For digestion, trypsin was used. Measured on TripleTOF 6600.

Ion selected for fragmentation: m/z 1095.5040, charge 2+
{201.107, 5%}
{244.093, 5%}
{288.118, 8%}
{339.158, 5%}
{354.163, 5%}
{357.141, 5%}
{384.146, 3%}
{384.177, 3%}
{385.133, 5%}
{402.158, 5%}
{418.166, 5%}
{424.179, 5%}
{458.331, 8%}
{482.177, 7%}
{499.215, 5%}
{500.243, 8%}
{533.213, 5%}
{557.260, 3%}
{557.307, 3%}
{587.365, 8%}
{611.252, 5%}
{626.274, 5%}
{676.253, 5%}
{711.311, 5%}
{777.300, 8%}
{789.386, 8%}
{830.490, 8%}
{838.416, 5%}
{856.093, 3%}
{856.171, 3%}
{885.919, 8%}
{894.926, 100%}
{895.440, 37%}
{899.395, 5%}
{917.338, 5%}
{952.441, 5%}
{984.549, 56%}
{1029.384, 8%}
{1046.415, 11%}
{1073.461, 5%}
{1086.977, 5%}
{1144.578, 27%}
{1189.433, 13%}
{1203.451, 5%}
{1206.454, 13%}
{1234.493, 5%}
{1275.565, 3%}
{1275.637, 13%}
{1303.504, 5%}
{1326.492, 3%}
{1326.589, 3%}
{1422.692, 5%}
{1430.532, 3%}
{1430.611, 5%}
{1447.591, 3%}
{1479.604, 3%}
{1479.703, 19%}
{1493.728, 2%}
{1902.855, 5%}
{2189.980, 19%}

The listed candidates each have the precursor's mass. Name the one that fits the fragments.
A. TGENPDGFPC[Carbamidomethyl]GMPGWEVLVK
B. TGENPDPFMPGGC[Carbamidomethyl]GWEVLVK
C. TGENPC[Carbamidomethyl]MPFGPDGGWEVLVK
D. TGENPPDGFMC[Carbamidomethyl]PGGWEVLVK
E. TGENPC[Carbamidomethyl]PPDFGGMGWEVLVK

TGENPPDGFMC[Carbamidomethyl]PGGWEVLVK, option D. Count the b and y ions that match: 9 for A, 9 for B, 9 for C, 16 for D and 8 for E.

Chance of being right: 99%
Identified fragments:
- 244.093: EN internal
- 288.118: b3
- 384.146: b4-H2O
- 385.133: b4-NH3
- 402.158: b4
- 424.179: NPPD internal
- 458.331: y4
- 499.215: b5
- 587.365: y5
- 830.490: y7
- 885.919: y16-H2O(2+)
- 894.926: y16(2+)
- 984.549: y9
- 1029.384: b10-NH3
- 1046.415: b10
- 1086.977: parent-NH3(2+)
- 1144.578: y10
- 1189.433: b11-NH3
- 1206.454: b11
- 1275.637: y11
- 1303.504: b12
- 1422.692: y12
- 1479.703: y13
- 1902.855: y17
- 2189.980: parent